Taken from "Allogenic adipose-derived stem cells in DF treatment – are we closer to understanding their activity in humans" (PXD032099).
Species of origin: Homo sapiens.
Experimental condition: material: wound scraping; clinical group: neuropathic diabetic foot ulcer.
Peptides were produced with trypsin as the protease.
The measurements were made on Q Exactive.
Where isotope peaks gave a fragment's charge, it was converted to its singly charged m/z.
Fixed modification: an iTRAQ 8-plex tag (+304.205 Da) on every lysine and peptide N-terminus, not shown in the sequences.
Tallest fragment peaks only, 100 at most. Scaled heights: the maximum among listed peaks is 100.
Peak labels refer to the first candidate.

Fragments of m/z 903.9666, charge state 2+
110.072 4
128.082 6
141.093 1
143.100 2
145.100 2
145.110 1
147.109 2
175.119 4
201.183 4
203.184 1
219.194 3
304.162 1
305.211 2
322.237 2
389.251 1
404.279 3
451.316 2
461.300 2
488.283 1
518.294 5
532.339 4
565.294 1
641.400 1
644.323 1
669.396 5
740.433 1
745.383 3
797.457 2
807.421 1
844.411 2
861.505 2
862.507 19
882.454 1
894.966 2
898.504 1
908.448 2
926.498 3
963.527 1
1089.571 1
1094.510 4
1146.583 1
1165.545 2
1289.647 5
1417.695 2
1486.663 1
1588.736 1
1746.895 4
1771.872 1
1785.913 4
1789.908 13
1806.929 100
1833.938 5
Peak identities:
175.119,y1 +R
389.251,y3 +IT
518.294,y4 +E
844.411,y8
565.294,b2 +ME
807.421,b4 +LE
963.527,b5 +R
1289.647,b9
894.966,p-H2O 2+
1806.929,p
305.211,cleaved tag
Interpretation: MELERPGGN(deam)EITR
ID confidence: 0.80
Measured neutral mass: 1805.919 Da